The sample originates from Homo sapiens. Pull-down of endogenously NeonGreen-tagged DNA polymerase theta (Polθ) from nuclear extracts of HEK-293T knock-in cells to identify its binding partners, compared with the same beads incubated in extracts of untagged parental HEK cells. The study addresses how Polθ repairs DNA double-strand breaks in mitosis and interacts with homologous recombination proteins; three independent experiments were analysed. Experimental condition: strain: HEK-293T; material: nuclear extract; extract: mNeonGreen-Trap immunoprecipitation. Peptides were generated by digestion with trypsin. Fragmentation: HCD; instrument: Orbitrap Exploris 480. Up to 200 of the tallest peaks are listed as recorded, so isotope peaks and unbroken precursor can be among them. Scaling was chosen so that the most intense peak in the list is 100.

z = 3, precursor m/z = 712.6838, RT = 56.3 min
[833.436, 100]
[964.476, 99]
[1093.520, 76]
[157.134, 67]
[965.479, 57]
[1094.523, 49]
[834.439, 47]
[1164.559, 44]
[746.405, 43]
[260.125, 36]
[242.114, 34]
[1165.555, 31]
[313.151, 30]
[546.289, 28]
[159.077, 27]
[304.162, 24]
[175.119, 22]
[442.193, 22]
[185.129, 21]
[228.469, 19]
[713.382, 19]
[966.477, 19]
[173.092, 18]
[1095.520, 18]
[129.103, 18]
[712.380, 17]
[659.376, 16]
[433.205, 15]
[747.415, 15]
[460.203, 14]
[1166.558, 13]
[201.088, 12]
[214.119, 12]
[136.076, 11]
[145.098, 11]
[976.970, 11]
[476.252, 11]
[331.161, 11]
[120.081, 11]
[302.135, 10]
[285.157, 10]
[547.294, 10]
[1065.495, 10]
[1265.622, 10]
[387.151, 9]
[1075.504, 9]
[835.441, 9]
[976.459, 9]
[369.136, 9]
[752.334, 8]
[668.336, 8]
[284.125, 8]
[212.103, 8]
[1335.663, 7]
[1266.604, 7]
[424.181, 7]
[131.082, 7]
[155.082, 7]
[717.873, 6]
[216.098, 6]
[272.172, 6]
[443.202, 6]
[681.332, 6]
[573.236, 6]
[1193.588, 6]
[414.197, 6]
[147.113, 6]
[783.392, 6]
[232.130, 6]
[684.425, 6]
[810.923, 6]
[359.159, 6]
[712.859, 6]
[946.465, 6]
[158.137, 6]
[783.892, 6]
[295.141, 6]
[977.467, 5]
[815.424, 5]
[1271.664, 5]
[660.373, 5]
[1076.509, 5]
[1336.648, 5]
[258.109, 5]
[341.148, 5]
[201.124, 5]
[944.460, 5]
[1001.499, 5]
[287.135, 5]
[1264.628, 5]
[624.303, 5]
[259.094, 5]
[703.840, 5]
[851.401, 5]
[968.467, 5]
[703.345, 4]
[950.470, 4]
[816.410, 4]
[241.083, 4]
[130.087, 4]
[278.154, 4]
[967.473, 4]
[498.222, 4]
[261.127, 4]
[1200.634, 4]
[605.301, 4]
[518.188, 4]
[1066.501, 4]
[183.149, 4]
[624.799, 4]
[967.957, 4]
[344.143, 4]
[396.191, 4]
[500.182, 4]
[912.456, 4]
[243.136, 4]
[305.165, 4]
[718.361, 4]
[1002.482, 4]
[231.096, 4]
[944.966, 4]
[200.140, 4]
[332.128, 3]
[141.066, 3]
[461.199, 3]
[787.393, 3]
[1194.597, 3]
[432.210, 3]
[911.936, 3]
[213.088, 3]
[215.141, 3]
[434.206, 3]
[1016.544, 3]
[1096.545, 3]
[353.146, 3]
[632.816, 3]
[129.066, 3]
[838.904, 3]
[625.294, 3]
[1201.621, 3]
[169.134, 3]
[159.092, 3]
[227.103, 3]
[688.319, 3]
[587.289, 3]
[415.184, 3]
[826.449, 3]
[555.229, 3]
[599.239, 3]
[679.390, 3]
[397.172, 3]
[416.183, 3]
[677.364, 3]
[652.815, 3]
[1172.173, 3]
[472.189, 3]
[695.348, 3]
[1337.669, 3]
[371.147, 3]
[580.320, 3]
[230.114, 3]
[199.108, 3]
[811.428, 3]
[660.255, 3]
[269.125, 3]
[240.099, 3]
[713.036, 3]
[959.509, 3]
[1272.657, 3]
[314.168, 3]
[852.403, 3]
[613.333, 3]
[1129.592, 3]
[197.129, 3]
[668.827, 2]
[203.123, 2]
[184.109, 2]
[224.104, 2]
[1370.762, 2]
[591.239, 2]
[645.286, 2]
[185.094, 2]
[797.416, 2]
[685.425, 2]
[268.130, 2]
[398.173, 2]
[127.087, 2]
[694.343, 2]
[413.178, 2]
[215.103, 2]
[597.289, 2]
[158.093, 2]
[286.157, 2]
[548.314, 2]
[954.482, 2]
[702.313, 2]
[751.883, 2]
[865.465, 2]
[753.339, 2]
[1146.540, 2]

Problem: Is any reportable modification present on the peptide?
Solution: Yes, record oxidation on M14.

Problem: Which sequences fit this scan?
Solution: AIEEQMVAAKDVVM(+15.99)EPTMK (very high)

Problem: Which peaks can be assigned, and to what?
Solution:
- 147.11: y1
- 278.15: y2
- 476.25: y4
- 605.30: y5
- 752.33: y6
- 851.40: y7
- 950.47: y8
- 1065.50: y9
- 1193.59: y10
- 1264.63: y11
- 632.82: y11++
- 1335.66: y12
- 668.34: y12++
- 717.87: y13++
- 783.39: y14++
- 911.94: y16++
- 976.46: y17++
- 185.13: b2
- 314.17: b3
- 702.31: b6
- 129.10: y1-H2O
- 130.09: y1-NH3
- 230.11: y4-NH3++
- 587.29: y5-H2O
- 1001.50: y9-CH4SO
- 1129.59: y10-CH4SO
- 1200.63: y11-CH4SO
- 624.30: y11-NH3++
- 1271.66: y12-CH4SO
- 838.90: y15-NH3++
- 944.46: y17-CH4SO++
- 967.96: y17-NH3++
- 157.13: a2
- 158.14: a2 13C
- 624.80: y11-NH3++ 13C
- 753.34: y6 13C
- 783.89: y14++ 13C
- 852.40: y7 13C
- 944.97: y17-CH4SO++ 13C
- 968.47: y17-NH3++ 13C
- 1066.50: y9 13C
- 1194.60: y10 13C
- 1272.66: y12-CH4SO 13C

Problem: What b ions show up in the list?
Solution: b2, b3 and b6.

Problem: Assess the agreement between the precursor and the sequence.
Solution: The m/z calculates to 712.6844, so the error is -0.8 ppm.